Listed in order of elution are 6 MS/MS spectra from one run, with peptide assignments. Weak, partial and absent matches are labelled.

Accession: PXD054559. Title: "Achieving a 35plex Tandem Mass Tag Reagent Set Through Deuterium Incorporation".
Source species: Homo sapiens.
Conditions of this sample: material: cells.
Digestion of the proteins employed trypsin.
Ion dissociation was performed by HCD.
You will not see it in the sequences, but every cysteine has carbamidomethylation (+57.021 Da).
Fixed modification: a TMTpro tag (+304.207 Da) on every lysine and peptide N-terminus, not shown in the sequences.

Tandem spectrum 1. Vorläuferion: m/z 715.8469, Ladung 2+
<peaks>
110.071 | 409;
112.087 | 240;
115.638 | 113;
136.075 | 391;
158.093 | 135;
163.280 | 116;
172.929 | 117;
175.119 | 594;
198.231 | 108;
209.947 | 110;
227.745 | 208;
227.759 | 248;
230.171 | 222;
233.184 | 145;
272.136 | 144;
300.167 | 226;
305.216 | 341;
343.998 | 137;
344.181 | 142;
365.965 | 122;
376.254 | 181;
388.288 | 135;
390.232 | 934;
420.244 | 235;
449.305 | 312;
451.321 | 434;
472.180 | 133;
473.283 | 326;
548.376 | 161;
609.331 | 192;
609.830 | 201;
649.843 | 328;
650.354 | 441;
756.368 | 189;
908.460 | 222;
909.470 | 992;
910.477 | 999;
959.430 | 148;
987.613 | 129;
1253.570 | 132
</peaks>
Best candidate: unassigned

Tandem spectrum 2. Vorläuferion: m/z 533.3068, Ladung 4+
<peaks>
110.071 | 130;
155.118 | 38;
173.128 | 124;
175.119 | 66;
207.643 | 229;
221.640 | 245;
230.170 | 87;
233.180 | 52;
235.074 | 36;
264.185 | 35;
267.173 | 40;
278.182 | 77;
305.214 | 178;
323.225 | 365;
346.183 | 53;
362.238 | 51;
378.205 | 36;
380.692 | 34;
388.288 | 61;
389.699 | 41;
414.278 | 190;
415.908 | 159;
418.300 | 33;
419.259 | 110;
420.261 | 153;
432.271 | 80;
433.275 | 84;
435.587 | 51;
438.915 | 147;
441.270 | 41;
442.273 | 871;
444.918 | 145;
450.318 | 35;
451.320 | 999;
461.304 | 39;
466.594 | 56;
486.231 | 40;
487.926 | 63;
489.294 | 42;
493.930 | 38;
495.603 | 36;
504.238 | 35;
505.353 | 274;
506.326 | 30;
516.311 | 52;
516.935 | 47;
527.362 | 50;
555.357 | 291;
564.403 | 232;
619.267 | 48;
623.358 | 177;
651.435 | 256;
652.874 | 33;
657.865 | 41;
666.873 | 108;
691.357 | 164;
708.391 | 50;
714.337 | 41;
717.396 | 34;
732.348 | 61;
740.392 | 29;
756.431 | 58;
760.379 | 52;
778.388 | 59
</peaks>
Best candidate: no confident match

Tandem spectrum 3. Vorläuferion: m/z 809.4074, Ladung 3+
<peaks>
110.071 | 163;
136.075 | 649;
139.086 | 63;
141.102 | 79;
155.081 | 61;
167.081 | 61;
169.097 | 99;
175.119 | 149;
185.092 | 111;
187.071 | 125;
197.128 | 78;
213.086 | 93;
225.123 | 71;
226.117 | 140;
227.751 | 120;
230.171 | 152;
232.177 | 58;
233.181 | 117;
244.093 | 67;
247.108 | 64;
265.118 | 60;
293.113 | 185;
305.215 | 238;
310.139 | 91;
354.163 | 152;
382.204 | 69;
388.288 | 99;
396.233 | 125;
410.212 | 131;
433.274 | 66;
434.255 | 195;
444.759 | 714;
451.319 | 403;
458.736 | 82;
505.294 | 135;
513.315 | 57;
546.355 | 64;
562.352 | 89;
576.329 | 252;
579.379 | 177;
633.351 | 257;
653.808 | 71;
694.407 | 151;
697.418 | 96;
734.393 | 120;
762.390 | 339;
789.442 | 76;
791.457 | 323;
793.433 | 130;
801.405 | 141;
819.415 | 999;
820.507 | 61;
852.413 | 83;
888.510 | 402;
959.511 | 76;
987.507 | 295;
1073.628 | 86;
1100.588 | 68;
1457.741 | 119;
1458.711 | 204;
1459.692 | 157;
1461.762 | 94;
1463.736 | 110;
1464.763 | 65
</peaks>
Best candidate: no confident match

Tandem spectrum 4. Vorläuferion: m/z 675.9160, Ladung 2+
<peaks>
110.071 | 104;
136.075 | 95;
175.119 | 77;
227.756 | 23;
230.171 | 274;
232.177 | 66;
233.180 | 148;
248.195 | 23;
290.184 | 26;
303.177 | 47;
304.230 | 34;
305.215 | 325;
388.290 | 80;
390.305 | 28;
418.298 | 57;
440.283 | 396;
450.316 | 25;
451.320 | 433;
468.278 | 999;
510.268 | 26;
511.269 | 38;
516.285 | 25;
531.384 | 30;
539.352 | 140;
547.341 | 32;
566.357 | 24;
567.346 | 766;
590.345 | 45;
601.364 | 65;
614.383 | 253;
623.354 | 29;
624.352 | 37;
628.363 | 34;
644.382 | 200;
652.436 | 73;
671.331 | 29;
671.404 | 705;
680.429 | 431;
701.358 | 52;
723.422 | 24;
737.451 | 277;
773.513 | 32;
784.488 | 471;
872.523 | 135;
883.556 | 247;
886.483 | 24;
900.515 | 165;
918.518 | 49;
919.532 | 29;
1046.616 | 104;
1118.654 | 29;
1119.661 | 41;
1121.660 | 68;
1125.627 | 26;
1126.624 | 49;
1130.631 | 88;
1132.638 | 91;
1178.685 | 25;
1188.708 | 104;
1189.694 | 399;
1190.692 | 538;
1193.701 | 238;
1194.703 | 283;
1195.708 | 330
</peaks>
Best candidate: unknown

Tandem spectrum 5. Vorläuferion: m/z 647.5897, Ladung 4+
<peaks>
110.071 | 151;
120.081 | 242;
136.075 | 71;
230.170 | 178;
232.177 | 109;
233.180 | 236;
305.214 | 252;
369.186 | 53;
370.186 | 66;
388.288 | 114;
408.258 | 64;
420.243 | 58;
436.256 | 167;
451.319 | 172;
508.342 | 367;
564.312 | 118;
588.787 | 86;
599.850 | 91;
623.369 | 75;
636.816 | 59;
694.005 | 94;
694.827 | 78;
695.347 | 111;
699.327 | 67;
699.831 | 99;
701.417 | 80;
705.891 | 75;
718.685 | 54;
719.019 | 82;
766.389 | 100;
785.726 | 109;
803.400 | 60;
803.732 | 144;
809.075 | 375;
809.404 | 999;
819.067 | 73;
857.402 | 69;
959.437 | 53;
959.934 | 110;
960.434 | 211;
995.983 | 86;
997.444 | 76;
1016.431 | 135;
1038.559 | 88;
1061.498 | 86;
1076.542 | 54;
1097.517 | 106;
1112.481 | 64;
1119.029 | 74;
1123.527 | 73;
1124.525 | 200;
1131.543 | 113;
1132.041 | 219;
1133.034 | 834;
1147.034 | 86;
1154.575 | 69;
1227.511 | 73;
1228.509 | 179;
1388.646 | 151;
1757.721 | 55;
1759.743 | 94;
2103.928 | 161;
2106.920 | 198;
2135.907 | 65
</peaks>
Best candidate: unidentified

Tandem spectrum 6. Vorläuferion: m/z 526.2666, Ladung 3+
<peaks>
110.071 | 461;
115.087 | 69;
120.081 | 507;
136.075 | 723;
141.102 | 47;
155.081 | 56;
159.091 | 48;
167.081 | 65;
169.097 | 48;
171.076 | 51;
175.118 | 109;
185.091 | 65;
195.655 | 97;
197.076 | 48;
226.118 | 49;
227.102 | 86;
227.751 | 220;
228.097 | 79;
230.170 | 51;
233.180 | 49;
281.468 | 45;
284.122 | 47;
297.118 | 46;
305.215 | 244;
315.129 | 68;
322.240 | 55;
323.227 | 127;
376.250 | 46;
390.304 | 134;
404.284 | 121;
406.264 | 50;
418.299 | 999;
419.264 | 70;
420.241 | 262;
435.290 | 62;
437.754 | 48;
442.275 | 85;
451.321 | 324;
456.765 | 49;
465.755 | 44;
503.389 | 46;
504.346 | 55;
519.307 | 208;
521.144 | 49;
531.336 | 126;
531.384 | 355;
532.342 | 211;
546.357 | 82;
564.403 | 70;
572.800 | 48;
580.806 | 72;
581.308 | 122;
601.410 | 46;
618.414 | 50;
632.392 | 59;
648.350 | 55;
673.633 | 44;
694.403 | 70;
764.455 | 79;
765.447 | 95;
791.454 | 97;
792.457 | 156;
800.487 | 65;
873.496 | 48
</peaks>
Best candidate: none found